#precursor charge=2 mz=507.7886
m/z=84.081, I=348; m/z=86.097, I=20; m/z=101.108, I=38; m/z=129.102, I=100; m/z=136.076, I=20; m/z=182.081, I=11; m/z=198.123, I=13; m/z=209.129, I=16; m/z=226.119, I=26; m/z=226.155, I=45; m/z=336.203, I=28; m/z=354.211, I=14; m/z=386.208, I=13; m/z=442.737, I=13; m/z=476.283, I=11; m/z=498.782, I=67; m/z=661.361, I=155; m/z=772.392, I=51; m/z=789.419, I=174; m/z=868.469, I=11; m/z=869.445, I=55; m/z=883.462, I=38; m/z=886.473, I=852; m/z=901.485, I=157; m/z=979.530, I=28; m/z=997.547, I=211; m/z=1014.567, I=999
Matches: {"KPQGQRTSL": "near certain"}
Monoisotopic mass: 1013.5618 Da | Share of listed intensity explained: 85% | Backbone bonds with an ion: 5 of 8 | Protein match: DNA topoisomerase 2-binding protein 1 (TOPBP1, Q92547) | Measured neutral mass: 1013.563 Da | Residues whose order the peaks leave open: G4-Q5, R6-S8
Matched peaks:
- precursor, 1014.567
- y8, 886.473
- immonium K-NH3, 84.081
- y7, 789.419
- y6, 661.361
- precursor-H2O++, 498.782
- y8-NH3, 869.445
- y7-NH3, 772.392
- b2, 226.155
- b8, 883.462
- a1, 101.108
- b3-H2O, 336.203
- internal-PQ, 226.119
- immonium L/I, 86.097
- b2-NH3, 209.129
- b3, 354.211
- y7-H2O++, 386.208
- internal-PQ-CO, 198.123
- y8-H2O, 868.469
- y4, 476.283

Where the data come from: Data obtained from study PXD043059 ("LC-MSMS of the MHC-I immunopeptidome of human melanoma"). Derived from Homo sapiens. Digestion enzyme: none used. The experiment used orbitrap as its mass spectrometer.